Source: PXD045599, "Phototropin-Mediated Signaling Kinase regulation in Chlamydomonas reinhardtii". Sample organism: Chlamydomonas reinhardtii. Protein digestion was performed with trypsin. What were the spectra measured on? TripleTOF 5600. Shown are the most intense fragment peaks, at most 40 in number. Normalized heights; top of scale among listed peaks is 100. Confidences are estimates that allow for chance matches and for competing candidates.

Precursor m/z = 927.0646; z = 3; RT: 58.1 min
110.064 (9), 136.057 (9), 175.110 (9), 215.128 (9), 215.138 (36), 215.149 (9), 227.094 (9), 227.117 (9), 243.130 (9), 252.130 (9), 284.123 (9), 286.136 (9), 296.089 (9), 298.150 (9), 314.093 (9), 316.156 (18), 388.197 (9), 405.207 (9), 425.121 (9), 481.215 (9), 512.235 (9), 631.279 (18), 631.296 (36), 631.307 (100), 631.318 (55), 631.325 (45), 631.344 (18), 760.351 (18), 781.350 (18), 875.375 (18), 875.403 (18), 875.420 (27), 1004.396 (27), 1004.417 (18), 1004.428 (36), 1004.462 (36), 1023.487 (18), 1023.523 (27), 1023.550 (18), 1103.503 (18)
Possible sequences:
#1 ELPGERDPELEDS[+79.9663]EVEDEPETER, probability 0.90
Molecular formula: C110H172N29O53P
Theoretical neutral mass: 2778.1393 Da
Precursor error: +11.8 ppm
From protein: Aurora kinase (CHLRE_12g529550v5, Q9LLJ1)
Position in protein: 733-755
Stretches of unproven order: E1-L2, P3-E9, L10-E14, P19-E20, T21-R23
Annotated peaks: 215.138 [a2], 243.130 [b2], 284.123 [internal-PGE], 316.156 [y5^2], 405.207 [y3], 512.235 [b9^2], 631.307 [y5], 760.351 [y6], 875.375 [y7], 1004.417 [y8], 1023.487 [b9], 1103.503 [y9]